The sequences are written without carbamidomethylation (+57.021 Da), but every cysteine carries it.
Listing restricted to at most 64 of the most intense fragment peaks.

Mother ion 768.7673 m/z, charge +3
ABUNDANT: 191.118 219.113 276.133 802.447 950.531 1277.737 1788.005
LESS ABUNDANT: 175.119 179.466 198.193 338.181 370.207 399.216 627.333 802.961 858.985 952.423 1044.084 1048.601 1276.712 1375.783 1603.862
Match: AFGLQAIDLVDIDFKDLIGLK
Certainty: 90%
Mods: none; Theoretical neutral mass: 2303.2777 Da; Matched intensity: 64%; Bond coverage: 8 of 20; Source protein: Citramalyl-CoA lyase, mitochondrial (NEMVEDRAFT_v1g179528, A7RLV7); Organism: Nematostella vectensis; Observed mass: 2303.280 Da
Peaks accounted for: 191.12 a2 | 219.11 b2 | 276.13 b3 | 370.21 internal GLQA | 802.45 y14^2 | 858.99 y15^2 | 1048.60 y9 | 1276.71 y11 | 1375.78 y12 | 1788.01 y16

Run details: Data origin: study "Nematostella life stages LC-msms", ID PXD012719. Species sampled: Nematostella vectensis. Cleaved with trypsin. Analysis was carried out on Q Exactive. Multiply charged fragments may be listed at their singly charged m/z, since the data were charge-deconvoluted.